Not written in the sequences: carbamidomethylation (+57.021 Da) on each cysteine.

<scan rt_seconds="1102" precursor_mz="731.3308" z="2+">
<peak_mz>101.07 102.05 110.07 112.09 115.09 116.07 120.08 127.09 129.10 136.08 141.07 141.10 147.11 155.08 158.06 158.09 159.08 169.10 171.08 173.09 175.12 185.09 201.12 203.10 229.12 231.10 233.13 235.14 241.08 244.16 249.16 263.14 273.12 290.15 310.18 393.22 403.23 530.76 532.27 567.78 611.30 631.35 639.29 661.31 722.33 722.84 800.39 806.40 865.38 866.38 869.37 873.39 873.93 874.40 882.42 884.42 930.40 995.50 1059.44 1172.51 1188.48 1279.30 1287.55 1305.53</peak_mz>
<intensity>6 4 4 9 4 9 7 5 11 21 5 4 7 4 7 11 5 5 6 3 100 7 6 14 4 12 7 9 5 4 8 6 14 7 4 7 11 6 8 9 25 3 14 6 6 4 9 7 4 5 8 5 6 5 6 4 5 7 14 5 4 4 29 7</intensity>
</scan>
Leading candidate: [Gln->pyro-Glu]-QESGPYREEIDR [99%]
Modifications: cyclisation to pyroglutamate on the N-terminus
Theoretical neutral mass: 1460.6532 Da
Share of listed intensity explained: 57%
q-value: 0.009
Species: Salmo salar
Neutral mass: 1460.647 Da
Residues whose order the peaks leave open: Q1-E2, G4-R7
Explained peaks:
- imm. Q, 101.07
- imm. E, 102.05
- imm. R-NH3, 112.09
- internal GP-CO, 127.09
- imm. Y, 136.08
- internal GP, 155.08
- y1-NH3, 158.09
- y1, 175.12
- internal ID-CO, 201.12
- internal ID, 229.12
- b2, 241.08
- y2-NH3, 273.12
- y2, 290.15
- y3, 403.23
- y8-NH3²⁺, 530.76
- y4, 532.27
- y9²⁺, 567.78
- y10²⁺, 611.30
- y5, 661.31
- p-H2O²⁺, 722.33
- y6-NH3, 800.39
- b8, 930.40
- b9, 1059.44
- b10, 1172.51
- b11, 1287.55

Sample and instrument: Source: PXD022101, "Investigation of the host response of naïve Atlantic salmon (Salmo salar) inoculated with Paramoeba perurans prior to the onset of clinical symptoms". Derived from Salmo salar. Sample details: material: blood serum. enzyme=trypsin. Run on Q Exactive, fragmented with HCD.